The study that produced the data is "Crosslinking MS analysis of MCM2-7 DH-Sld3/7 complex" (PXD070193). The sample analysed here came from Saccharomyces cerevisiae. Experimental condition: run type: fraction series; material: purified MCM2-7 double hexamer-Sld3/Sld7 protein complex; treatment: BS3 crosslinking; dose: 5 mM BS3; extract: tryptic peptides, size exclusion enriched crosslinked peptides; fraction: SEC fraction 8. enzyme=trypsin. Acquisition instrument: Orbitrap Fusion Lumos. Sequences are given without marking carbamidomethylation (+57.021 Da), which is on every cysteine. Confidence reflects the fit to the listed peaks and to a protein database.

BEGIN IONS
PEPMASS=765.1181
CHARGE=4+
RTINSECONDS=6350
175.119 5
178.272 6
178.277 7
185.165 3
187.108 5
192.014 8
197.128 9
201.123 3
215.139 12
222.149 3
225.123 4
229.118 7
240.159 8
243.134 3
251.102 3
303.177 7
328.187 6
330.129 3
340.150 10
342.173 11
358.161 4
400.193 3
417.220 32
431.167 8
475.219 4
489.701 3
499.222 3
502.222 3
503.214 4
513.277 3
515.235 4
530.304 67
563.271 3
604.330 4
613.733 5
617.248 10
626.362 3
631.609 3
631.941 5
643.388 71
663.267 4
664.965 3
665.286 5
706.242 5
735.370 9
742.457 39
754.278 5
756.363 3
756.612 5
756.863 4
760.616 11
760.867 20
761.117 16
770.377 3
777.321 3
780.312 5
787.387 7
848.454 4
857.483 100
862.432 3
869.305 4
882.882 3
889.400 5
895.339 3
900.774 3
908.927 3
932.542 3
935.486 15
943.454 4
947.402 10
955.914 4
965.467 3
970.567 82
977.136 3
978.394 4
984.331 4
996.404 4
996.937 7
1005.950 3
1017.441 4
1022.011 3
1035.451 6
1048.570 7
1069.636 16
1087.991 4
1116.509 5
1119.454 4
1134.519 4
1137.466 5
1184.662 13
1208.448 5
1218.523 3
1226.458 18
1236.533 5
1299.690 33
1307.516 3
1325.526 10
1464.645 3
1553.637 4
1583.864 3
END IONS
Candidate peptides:
#1 QTEDLYHQLLNYPQEVISIMDQTIK, carrying a calcium ion in place of two protons (+37.947 Da) at an undetermined site 40%
Neutral mass: 3056.443 Da
Fragment assignments: 499.222: b8-18^2+ | 604.330: y5 | 735.370: y6 | 760.616: prec-18^4+ | 760.867: prec-17^4+ | 761.117: prec-17^4+ 13C | 770.377: y13^2+ | 848.454: y7 | 908.927: y15^2+ | 935.486: y8 | 943.454: y23^3+ | 947.402: b15-17^2+ | 955.914: b15^2+ | 965.467: y16^2+ | 977.136: y24^3+ | 996.937: b16-17^2+ | 1022.011: y17^2+ | 1048.570: y9